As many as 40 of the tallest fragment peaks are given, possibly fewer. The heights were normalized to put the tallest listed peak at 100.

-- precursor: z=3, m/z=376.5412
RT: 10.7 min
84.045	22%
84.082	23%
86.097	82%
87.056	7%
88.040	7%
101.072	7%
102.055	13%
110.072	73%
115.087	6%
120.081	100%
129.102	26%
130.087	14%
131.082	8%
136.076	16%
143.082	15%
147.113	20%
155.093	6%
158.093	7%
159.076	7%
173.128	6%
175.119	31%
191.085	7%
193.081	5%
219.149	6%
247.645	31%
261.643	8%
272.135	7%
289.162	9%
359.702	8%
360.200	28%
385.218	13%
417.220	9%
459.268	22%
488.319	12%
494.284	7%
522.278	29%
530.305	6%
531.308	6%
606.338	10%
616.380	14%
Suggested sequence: IRDHFVANR
Est. probability: 0.99
Alternatives: none
PTMs: none | Calculated monoisotopic mass: 1126.5996 Da | Explained intensity: 60% | Backbone bonds with an ion: 6 of 8 | Residues the ladder does not order: I1-D3
Fragment matches:
mz,ion
86.097,immonium L/I
87.056,immonium N
88.040,immonium D
110.072,immonium H
120.081,immonium F
158.093,y1-NH3+
175.119,y1+
261.643,b4++
272.135,y2-NH3+
289.162,y2+
360.200,y3+
385.218,b3+
459.268,y4+
494.284,a4+
522.278,b4+
606.338,y5+

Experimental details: The protease here was trypsin. These are HCD spectra.